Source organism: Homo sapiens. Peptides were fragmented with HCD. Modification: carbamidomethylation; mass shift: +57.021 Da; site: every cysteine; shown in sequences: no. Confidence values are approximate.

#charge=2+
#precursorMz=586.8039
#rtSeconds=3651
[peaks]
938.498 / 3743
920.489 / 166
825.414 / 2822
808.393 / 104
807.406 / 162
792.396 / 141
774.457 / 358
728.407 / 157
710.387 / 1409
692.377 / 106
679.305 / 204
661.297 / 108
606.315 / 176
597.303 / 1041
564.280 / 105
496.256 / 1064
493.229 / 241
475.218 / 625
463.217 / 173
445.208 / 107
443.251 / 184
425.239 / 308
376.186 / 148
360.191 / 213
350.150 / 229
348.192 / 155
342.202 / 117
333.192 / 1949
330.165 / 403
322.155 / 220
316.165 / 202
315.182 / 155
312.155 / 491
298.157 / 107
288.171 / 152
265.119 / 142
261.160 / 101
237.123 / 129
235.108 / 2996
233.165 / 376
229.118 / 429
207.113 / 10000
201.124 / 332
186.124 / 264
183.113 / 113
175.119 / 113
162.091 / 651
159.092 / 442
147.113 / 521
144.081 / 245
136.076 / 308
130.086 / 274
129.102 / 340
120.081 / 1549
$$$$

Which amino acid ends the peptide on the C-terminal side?
Residue: lysine (K).

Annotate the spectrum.
- a2+, 207.113
- y7+, 938.498
- b2+, 235.108
- y6+, 825.414
- y2+, 333.192
- immonium F, 120.081
- y5+, 710.387
- y3+, 496.256
- y4+, 597.303
- y1+, 147.113
- internal DLT-H2O, 312.155
- immonium W, 159.092
- internal LD, 229.118
- internal DLT, 330.165
- internal FL-CO, 233.165
- y1-H2O+, 129.102
- internal LD-CO, 201.124
- immonium Y, 136.076
- y1-NH3+, 130.086
- internal DLTY, 493.229
- internal YW, 350.150
- internal YW-CO, 322.155
- y2-NH3+, 316.165
- internal LDLT, 443.251
- b4+, 463.217
- y7-H2O+, 920.489
- y6-H2O+, 807.406
- y2-H2O+, 315.182
- b3+, 348.192
- internal FLD, 376.186
- internal TY, 265.119
- internal TY-CO, 237.123
- internal LDL, 342.202
- b4-H2O+, 445.208
- y5-H2O+, 692.377
- internal LTYW, 564.280
- y6-NH3+, 808.393
- internal FL, 261.160

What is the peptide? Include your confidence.
  SFLDLTYWK | secure, 99%

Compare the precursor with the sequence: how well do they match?
The theoretical m/z is 586.8030, which gives an error of +1.6 ppm.